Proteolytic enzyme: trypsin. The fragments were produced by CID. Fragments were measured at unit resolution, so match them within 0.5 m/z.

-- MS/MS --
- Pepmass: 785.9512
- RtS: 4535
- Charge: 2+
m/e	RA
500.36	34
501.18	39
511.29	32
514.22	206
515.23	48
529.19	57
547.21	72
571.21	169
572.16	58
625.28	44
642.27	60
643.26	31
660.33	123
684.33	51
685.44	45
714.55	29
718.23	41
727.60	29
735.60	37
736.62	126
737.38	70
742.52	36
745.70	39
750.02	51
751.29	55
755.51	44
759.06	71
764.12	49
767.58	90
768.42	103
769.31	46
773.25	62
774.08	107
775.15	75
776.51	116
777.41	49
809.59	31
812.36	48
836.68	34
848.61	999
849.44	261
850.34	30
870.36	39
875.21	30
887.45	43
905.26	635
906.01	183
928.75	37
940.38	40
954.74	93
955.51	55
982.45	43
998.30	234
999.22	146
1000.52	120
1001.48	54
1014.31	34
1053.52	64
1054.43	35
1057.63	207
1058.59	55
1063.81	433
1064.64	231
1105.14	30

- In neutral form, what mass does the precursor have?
  First m/z − 1.00728, then × 2: 1569.888 Da.

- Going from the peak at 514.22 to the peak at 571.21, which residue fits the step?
  The separation is 56.99, consistent with glycine (G) at residue mass 57.02.

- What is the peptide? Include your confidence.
  1. SFALVIQQLGPELR: 99%

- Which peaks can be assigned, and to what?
  514.22 is y(4), 571.21 is y(5), 684.33 is y(6), 812.36 is y(7), 940.38 is y(8), 1053.52 is y(9), 887.45 is b(8), 1000.52 is b(9), 1057.63 is b(10), 870.36 is b(8)-NH3, 982.45 is b(9)-H2O, 515.23 is y(4) isotope, 572.16 is y(5) isotope, 1001.48 is b(9) isotope, 1054.43 is y(9) isotope, 1058.59 is b(10) isotope

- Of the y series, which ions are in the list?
  y4, y5, y6, y7, y8 and y9.

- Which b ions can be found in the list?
  b8, b9 and b10.

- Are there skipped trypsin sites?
  No missed cleavages.

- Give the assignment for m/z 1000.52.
  That's b(9) at m/z 1000.52, in other words the first 9 residues (SFALVIQQL), charge 1+.